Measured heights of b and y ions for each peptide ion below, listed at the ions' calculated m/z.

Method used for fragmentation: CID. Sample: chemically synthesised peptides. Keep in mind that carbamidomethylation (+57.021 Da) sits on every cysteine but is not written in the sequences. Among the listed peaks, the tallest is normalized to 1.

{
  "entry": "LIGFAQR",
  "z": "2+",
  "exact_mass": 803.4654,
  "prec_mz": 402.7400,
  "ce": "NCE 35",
  "mass": [175.12,227.18,261.15,284.20,289.66,303.18,346.20,374.21,431.27,502.30,521.28,578.30,630.36,691.39],
  "relInt": [0.010,0.283,0.001,0.026,0.004,0.015,0.031,0.073,0.021,0.006,0.032,1.000,0.007,0.021],
  "annotation": ["y1","b2","y4^2","b3","y5^2","y2","y6^2","y3","b4","b5","y4","y5","b6","y6"]
}

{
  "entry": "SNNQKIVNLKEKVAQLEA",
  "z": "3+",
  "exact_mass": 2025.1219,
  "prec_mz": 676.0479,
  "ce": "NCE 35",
  "mass": [202.08,219.10,316.13,332.18,343.19,444.18,444.25,449.74,460.24,506.28,508.29,531.28,564.83,570.33,572.28,621.86,630.35,634.85,685.36,698.90,727.93,748.43,758.44,783.95,784.43,791.98,847.98,856.01,887.48,898.47,904.52,913.03,969.04,970.05,1011.56,1015.58,1128.66,1139.65,1242.71,1341.77],
  "relInt": [0.033,0.014,0.050,0.072,0.045,0.064,0.064,0.084,0.042,0.119,0.089,0.126,0.097,0.138,0.184,0.131,0.134,0.401,0.083,0.160,0.064,0.254,0.141,0.214,0.374,0.201,0.758,0.250,0.288,0.163,1.000,0.351,0.191,0.170,0.162,0.080,0.020,0.013,0.018,0.003],
  "annotation": ["b2","y2","b3","y3","b6^2","b4","y8^2","b8^2","y4","b9^2","y9^2","y5","y10^2","b10^2","b5","y11^2","y6","b11^2","b6","b12^2","y13^2","b13^2","y7","b14^2","b7","y14^2","b15^2","y15^2","y8","b8","b16^2","y16^2","b17^2","y17^2","b9","y9","y10","b10","y11","y12"]
}

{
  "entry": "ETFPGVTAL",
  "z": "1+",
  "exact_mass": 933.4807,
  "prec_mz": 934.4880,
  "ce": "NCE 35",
  "mass": [304.19,378.17,403.26,460.28,475.22,532.24,557.33,631.31,704.40,732.36,803.39,805.45],
  "relInt": [0.004,0.002,0.005,0.001,0.002,0.023,1.000,0.225,0.266,0.126,0.238,0.003],
  "annotation": ["y3","b3","y4","y5","b4","b5","y6","b6","y7","b7","b8","y8"]
}

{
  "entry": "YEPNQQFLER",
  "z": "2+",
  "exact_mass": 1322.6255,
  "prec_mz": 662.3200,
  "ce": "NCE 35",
  "mass": [293.11,304.16,390.17,410.72,417.25,467.74,504.21,516.27,564.31,580.79,632.27,692.37,760.33,820.43,907.39,934.47,1020.48,1031.53,1149.52,1160.57],
  "relInt": [0.040,0.008,0.001,0.001,0.009,0.003,0.001,1.000,0.015,0.005,0.008,0.014,0.005,0.010,0.004,0.006,0.005,0.151,0.006,0.001],
  "annotation": ["b2","y2","b3","y6^2","y3","y7^2","b4","y8^2","y4","y9^2","b5","y5","b6","y6","b7","y7","b8","y8","b9","y9"]
}